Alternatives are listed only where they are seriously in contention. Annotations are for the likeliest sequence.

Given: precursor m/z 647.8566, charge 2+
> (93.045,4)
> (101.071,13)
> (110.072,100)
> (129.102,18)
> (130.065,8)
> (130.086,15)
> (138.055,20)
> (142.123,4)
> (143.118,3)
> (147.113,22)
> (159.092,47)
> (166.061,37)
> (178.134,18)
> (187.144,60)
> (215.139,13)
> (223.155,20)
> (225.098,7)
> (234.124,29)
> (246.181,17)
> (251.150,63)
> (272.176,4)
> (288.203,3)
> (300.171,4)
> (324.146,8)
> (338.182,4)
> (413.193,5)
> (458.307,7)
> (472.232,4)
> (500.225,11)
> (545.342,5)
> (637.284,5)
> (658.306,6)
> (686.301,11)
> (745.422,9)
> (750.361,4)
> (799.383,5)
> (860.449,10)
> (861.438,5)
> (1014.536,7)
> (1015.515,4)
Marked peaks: y1 +K = 147.113, y2 +V = 246.181, y4 +WL = 545.342, b2 +LH = 251.150, b3 +S = 338.182, b6 +FQH = 750.361, y1-H2O = 129.102, y1-NH3 = 130.086, a2 = 223.155, HS internal = 225.098, WL-CO internal = 272.176, WL internal = 300.171, HW internal = 324.146, FQH internal = 413.193, HSFQ internal = 500.225, imm Q = 101.071, imm H = 110.072, imm W = 159.092
Candidate peptides:
1. LHSFQHWLVK 0.99
Modifications: none
Precursor error: +0.3 ppm
Intensity explained: 58%
Bond coverage: 5 of 9
Residues the ladder does not order: L1-H2, F4-H6, W7-L8

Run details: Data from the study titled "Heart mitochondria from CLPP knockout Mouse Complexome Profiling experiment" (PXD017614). The sample is from Mus musculus. Conditions of this sample: material: heart mitochondria; extract: digitonin, BN-PAGE gel slices. Digestion was done with trypsin. The data come from Q Exactive. The software merged each recognised isotope cluster into one peak at charge 1.